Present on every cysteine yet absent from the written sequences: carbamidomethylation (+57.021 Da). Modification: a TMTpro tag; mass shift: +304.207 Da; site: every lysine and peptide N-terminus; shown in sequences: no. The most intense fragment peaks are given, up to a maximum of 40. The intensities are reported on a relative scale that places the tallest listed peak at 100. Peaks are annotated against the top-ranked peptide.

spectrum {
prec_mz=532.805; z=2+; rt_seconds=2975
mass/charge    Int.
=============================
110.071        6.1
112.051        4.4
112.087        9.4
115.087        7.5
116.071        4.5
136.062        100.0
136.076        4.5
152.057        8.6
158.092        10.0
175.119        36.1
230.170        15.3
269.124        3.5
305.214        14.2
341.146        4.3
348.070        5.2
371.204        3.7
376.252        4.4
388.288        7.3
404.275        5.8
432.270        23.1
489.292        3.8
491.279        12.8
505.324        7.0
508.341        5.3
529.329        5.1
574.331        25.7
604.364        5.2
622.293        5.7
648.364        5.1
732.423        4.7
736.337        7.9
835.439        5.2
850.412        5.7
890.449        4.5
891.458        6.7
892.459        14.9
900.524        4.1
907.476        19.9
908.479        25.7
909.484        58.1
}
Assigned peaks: R-17 immonium 112.087; y1-17 158.092; y1 175.119; intact tag 305.214; b1 376.252; b2 491.279; y5 574.331; b3 604.364; b4 732.423
ID: ADLQASR
Probability correct: 98%
Next best: none close
Mods: only the fixed ones; Chemical formula: C38[13C]7H78N12[15N]2O15; Share of listed intensity explained: 24%; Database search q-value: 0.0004; Observed mass: 1063.595 Da; Order not fixed by the main ion series: A5-S6

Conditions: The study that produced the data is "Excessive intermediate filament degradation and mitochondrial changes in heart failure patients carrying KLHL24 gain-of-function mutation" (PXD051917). Biological source: Homo sapiens. Proteins were cut into peptides with trypsin. Run on Orbitrap Exploris 480, fragmented with HCD.